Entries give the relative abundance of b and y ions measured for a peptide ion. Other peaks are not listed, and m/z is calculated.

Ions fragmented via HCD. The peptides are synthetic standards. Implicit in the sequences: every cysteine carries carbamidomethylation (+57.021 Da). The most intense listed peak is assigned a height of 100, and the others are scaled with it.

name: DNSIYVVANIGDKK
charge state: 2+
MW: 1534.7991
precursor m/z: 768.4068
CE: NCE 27
m/z 1219.7045 (10) [y11]
m/z 1106.6205 (100) [y10]
m/z 976.4734 (1) [b9]
m/z 943.5571 (49) [y9]
m/z 862.4305 (2) [b8]
m/z 844.4887 (55) [y8]
m/z 791.3934 (5) [b7]
m/z 745.4203 (37) [y7]
m/z 710.8934 (10) [y13^2]
m/z 692.3250 (9) [b6]
m/z 653.8719 (15) [y12^2]
m/z 610.3559 (9) [y11^2]
m/z 593.2566 (13) [b5]
m/z 560.3402 (5) [y5]
m/z 553.8138 (12) [y10^2]
m/z 447.2562 (9) [y4]
m/z 430.1932 (18) [b4]
m/z 390.2347 (1) [y3]
m/z 317.1092 (40) [b3]
m/z 275.2078 (14) [y2]
m/z 230.0771 (18) [b2]
m/z 147.1128 (5) [y1]

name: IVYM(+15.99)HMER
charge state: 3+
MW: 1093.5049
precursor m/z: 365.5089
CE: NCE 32
m/z 882.3597 (6) [y6]
m/z 719.2963 (20) [y5]
m/z 572.2609 (100) [y4]
m/z 491.2177 (6) [y7^2]
m/z 441.6835 (23) [y6^2]
m/z 435.2020 (55) [y3]
m/z 360.1518 (19) [y5^2]
m/z 304.1616 (17) [y2]
m/z 286.6341 (60) [y4^2]
m/z 213.1598 (7) [b2]
m/z 175.1190 (37) [y1]

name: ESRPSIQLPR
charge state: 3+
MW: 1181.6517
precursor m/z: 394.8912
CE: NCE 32
m/z 810.4832 (3) [y7]
m/z 798.4105 (8) [b7]
m/z 713.4304 (2) [y6]
m/z 670.3519 (16) [b6]
m/z 626.3984 (4) [y5]
m/z 557.2678 (39) [b5]
m/z 527.3118 (17) [y9^2]
m/z 513.3143 (100) [y4]
m/z 483.7958 (5) [y8^2]
m/z 470.2358 (1) [b4]
m/z 405.7452 (1) [y7^2]
m/z 399.7089 (1) [b7^2]
m/z 385.2558 (70) [y3]
m/z 373.1830 (9) [b3]
m/z 272.1717 (98) [y2]
m/z 257.1608 (1) [y4^2]
m/z 217.0819 (1) [b2]
m/z 193.1315 (1) [y3^2]
m/z 175.1190 (53) [y1]
m/z 136.5895 (9) [y2^2]

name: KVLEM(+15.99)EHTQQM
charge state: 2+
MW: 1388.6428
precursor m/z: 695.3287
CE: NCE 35
m/z 1261.5552 (12) [y10]
m/z 1162.4867 (48) [y9]
m/z 1112.5405 (42) [b9]
m/z 1049.4027 (12) [y8]
m/z 984.4819 (32) [b8]
m/z 883.4342 (43) [b7]
m/z 773.3246 (13) [y6]
m/z 746.3753 (19) [b6]
m/z 644.2820 (55) [y5]
m/z 620.8032 (69) [b10^2]
m/z 617.3327 (9) [b5]
m/z 556.7739 (97) [b9^2]
m/z 507.2231 (11) [y4]
m/z 492.7446 (54) [b8^2]
m/z 470.2973 (20) [b4]
m/z 442.2207 (48) [b7^2]
m/z 406.1755 (15) [y3]
m/z 341.2547 (46) [b3]
m/z 278.1169 (100) [y2]
m/z 228.1707 (79) [b2]
m/z 150.0583 (62) [y1]

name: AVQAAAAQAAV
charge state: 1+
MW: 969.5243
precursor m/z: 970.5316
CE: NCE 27
m/z 853.4526 (20) [b10]
m/z 800.4261 (2) [y9]
m/z 782.4155 (83) [b9]
m/z 711.3784 (44) [b8]
m/z 672.3675 (2) [y8]
m/z 601.3304 (2) [y7]
m/z 583.3198 (87) [b7]
m/z 530.2933 (3) [y6]
m/z 512.2827 (100) [b6]
m/z 459.2562 (4) [y5]
m/z 441.2456 (63) [b5]
m/z 388.2191 (6) [y4]
m/z 370.2085 (42) [b4]
m/z 299.1714 (21) [b3]
m/z 260.1605 (1) [y3]
m/z 189.1234 (1) [y2]
m/z 171.1128 (2) [b2]
m/z 118.0863 (1) [y1]

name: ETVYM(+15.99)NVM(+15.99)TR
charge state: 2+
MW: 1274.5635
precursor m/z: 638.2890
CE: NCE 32
m/z 1045.4805 (18) [y8]
m/z 946.4121 (78) [y7]
m/z 783.3488 (73) [y6]
m/z 636.3134 (100) [y5]
m/z 522.2704 (25) [y4]
m/z 493.2293 (3) [b4]
m/z 473.7097 (38) [y7^2]
m/z 423.2020 (39) [y3]
m/z 392.1780 (10) [y6^2]
m/z 330.1660 (10) [b3]
m/z 276.1666 (16) [y2]
m/z 231.0975 (28) [b2]
m/z 175.1190 (12) [y1]

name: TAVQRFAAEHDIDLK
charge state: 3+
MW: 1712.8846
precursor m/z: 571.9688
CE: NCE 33
m/z 1158.5790 (1) [y10]
m/z 1111.5643 (1) [b10]
m/z 1011.5106 (1) [y9]
m/z 974.5054 (22) [b9]
m/z 940.4734 (3) [y8]
m/z 869.4363 (2) [y7]
m/z 845.4628 (10) [b8]
m/z 806.9257 (12) [y14^2]
m/z 774.4257 (10) [b7]
m/z 771.4072 (27) [y13^2]
m/z 740.3937 (10) [y6]
m/z 727.8548 (71) [b13^2]
m/z 721.8730 (11) [y12^2]
m/z 703.3886 (4) [b6]
m/z 670.3413 (7) [b12^2]
m/z 657.8437 (2) [y11^2]
m/z 613.7993 (47) [b11^2]
m/z 603.3348 (12) [y5]
m/z 556.2858 (12) [b10^2]
m/z 506.2589 (2) [y9^2]
m/z 488.3079 (10) [y4]
m/z 487.7563 (1) [b9^2]
m/z 470.7404 (3) [y8^2]
m/z 435.2218 (2) [y7^2]
m/z 423.2350 (1) [b8^2]
m/z 400.2191 (1) [b4]
m/z 387.7165 (1) [b7^2]
m/z 375.2238 (10) [y3]
m/z 370.7005 (10) [y6^2]
m/z 352.1979 (2) [b6^2]
m/z 278.6637 (1) [b5^2]
m/z 272.1605 (15) [b3]
m/z 260.1969 (100) [y2]
m/z 173.0921 (36) [b2]
m/z 147.1128 (67) [y1]

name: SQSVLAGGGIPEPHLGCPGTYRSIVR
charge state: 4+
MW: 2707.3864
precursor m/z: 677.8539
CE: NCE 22
m/z 1154.1050 (1) [y22^2]
m/z 1097.5630 (4) [y21^2]
m/z 1062.0443 (4) [y20^2]
m/z 1033.5337 (2) [y19^2]
m/z 1005.0229 (1) [y18^2]
m/z 919.9702 (48) [y16^2]
m/z 871.4438 (3) [y15^2]
m/z 870.4680 (3) [b10]
m/z 831.7725 (26) [y24^3]
m/z 806.9225 (9) [y14^2]
m/z 802.7618 (10) [y23^3]
m/z 769.7391 (62) [y22^3]
m/z 758.3961 (1) [y13^2]
m/z 757.3839 (3) [b9]
m/z 732.0444 (78) [y21^3]
m/z 708.3654 (100) [y20^3]
m/z 700.3624 (2) [b8]
m/z 689.3582 (22) [y19^3]
m/z 670.3510 (10) [y18^3]
m/z 651.3439 (7) [y17^3]
m/z 643.3409 (4) [b7]
m/z 633.3246 (4) [y11^2]
m/z 613.6492 (40) [y16^3]
m/z 604.8138 (1) [y10^2]
m/z 586.3195 (13) [b6]
m/z 581.2983 (1) [y15^3]
m/z 538.2841 (10) [y14^3]
m/z 515.2824 (14) [b5]
m/z 402.1983 (16) [b4]
m/z 303.1299 (15) [b3]
m/z 216.0979 (51) [b2]
m/z 175.1190 (1) [y1]

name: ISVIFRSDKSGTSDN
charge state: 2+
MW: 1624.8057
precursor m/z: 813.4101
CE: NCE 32
m/z 1213.5443 (21) [y11]
m/z 1046.5994 (59) [b9]
m/z 918.5043 (29) [b8]
m/z 747.3834 (100) [b14^2]
m/z 713.3521 (23) [y13^2]
m/z 708.3159 (17) [y7]
m/z 663.8179 (20) [y12^2]
m/z 335.1198 (16) [y3]
m/z 300.1918 (25) [b3]
m/z 201.1234 (49) [b2]
m/z 133.0608 (43) [y1]

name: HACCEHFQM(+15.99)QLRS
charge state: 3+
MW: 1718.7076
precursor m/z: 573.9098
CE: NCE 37
m/z 1062.5149 (3) [y8]
m/z 942.3345 (3) [b7]
m/z 925.4560 (16) [y7]
m/z 795.2661 (26) [b6]
m/z 791.8316 (9) [y12^2]
m/z 778.3876 (20) [y6]
m/z 756.3130 (3) [y11^2]
m/z 658.2072 (98) [b5]
m/z 650.3290 (14) [y5]
m/z 609.2179 (2) [b9^2]
m/z 535.7002 (26) [b8^2]
m/z 531.7611 (8) [y8^2]
m/z 529.1646 (23) [b4]
m/z 503.2936 (32) [y4]
m/z 471.6709 (18) [b7^2]
m/z 398.1367 (100) [b6^2]
m/z 375.2350 (15) [y3]
m/z 369.1339 (12) [b3]
m/z 262.1510 (18) [y2]
m/z 209.1033 (96) [b2]
m/z 106.0499 (1) [y1]